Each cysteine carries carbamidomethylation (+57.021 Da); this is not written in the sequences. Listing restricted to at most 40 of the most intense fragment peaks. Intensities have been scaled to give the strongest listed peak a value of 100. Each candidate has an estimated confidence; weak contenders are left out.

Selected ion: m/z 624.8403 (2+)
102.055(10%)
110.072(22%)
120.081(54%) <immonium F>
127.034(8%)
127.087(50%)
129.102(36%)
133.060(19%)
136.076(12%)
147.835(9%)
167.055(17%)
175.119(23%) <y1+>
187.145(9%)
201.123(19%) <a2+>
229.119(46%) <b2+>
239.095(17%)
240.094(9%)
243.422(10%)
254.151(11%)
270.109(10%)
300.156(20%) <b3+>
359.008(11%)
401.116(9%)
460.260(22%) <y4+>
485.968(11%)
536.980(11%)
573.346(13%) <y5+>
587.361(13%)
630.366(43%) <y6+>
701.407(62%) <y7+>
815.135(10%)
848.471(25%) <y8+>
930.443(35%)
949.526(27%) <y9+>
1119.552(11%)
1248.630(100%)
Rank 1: LDATFAGLGK(carb)GR
P(correct): 0.90
PTMs: carbamylation on K10 | Formula: C54H89N17O17 | Theoretical neutral mass: 1247.6622 Da | Mass error: +3.1 ppm | Taxon: Pseudomonas aeruginosa | Measured neutral mass: 1247.666 Da

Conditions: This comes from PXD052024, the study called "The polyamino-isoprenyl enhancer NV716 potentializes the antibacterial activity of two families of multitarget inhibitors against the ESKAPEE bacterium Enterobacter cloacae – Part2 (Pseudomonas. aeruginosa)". Organism: Pseudomonas aeruginosa BWHPSA046. Conditions of this sample: strain: PAO1; material: total cell lysate; extract: streptavidin enrichment of desthiobiotin-clicked proteins. Enzyme: trypsin. Instrument = Q Exactive Plus. These are deconvoluted peaks, so an ion of higher charge, the precursor included, can appear at its 1+ m/z.